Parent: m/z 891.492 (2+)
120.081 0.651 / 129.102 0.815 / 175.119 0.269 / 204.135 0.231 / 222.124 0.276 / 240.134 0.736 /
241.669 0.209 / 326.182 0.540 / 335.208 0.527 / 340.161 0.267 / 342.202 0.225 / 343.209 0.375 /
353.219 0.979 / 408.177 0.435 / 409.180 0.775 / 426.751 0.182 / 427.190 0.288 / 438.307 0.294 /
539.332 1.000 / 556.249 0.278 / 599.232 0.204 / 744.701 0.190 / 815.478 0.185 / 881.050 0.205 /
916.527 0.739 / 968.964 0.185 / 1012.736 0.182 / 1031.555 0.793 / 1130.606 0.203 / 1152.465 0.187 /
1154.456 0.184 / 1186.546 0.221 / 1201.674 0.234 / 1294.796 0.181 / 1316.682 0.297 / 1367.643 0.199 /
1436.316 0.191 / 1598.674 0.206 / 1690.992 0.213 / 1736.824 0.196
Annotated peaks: {"175.119": "y1", "343.209": "y3", "539.332": "y5", "815.478": "y7", "916.527": "y8", "1031.555": "y9", "1316.682": "y12", "240.134": "b2", "353.219": "b3", "326.182": "y3-NH3", "222.124": "b2-H2O", "335.208": "b3-H2O", "342.202": "LLD internal"}
Rank 1: (pyro)-QKLLDAVDTYIPVPAR [0.99]
Elemental formula: C82H132N20O24
Monoisotopic mass: 1780.9723 Da
Cleavages seen: 9 of 15
Protein match: Elongation factor Tu, mitochondrial (TUFM, P49411)
Precursor neutral mass: 1780.969 Da

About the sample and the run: The sample was taken from Homo sapiens. The peptide ions were fragmented by HCD.